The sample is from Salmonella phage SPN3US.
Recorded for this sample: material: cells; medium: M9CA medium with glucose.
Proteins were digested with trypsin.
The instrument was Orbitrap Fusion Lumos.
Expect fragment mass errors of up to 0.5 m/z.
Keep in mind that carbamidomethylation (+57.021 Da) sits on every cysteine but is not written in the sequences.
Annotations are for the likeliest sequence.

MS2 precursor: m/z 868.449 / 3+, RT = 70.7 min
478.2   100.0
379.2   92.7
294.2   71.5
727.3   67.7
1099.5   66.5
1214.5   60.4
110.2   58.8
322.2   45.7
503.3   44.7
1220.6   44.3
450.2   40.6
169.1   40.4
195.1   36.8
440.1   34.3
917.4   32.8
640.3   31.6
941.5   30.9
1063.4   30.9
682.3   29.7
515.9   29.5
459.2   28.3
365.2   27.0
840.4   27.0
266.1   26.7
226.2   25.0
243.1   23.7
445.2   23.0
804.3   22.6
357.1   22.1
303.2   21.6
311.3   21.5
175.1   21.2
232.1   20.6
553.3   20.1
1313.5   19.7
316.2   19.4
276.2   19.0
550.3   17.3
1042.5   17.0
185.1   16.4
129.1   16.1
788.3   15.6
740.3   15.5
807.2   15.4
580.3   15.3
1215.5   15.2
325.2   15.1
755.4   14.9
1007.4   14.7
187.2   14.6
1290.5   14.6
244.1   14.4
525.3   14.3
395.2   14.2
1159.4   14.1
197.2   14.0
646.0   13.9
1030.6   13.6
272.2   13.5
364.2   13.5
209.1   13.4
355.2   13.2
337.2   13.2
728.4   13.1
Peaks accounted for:
* 175.1 = y1+
* 232.1 = y2+
* 303.2 = y3+
* 503.3 = y5+
* 640.3 = y6+
* 727.3 = y7+
* 364.2 = y7++
* 840.4 = y8+
* 941.5 = y9+
* 1042.5 = y10+
* 1099.5 = y11+
* 550.3 = y11++
* 1214.5 = y12+
* 1313.5 = y13+
* 525.3 = y15+++
* 1063.4 = y21++
* 807.2 = y24+++
* 185.1 = b2+
* 322.2 = b3+
* 379.2 = b4+
* 478.2 = b5+
* 788.3 = b9+
* 395.2 = b9++
* 917.4 = b10+
* 459.2 = b10++
* 1030.6 = b11+
* 515.9 = b11++
* 1159.4 = b12+
* 580.3 = b12++
* 1290.5 = b13+
* 646.0 = b13++
* 294.2 = a3+
* 450.2 = a5+ or b10-H2O++
* 110.2 = imm. H
* 728.4 = y7+ 13C
* 1215.5 = y12+ 13C
Assignment: IAHGVPVGGELEMVDGTTLSHSLAGR, very high
Mods: none
Chemical formula: C111H183N33O37S
Calculated mass: 2602.3173 Da
Explained intensity: 66%
Bonds covered: 20 of 25
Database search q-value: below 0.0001
Precursor neutral mass: 2602.325 Da
Residues the ladder does not order: I1-A2, P6-G9, S22-L23